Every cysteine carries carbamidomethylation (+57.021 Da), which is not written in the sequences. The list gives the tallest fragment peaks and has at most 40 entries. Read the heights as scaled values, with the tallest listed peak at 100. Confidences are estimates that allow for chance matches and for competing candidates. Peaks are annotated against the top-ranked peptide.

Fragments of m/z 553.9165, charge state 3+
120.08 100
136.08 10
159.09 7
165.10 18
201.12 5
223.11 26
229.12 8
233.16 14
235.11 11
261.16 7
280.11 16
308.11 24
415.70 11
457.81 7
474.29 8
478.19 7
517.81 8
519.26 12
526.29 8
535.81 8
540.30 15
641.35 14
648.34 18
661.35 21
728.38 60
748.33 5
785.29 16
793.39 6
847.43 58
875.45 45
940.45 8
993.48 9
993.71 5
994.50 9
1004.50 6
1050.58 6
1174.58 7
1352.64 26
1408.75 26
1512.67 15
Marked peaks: 540.30 = y4, 641.35 = y5, 728.38 = y6, 875.45 = y7, 1004.50 = y8, 1352.64 = y11, 1512.67 = y12, 308.11 = b2, 785.29 = b6, 748.33 = y12-NH3²⁺, 280.11 = a2, 235.11 = int(FS), 478.19 = int(FSNE), 120.08 = imm(F)
Candidates:
#1 FCFSNEFSTFTHK[+8.0142] 0.99
Molecular formula: C70[13C]6H102N16[15N]2O22S; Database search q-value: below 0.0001

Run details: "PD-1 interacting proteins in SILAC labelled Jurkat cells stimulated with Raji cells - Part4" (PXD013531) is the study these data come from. Derived from Homo sapiens. Conditions of this sample: strain: Jurkat T cells with heavy-labelled Raji B cells; material: PD-1-OST affinity-purified complexes from cell lysate; extract: Strep-Tactin affinity purification. Digestion was done with trypsin. The data come from Orbitrap Fusion Lumos. Note that fragments of known charge are reported as if singly charged.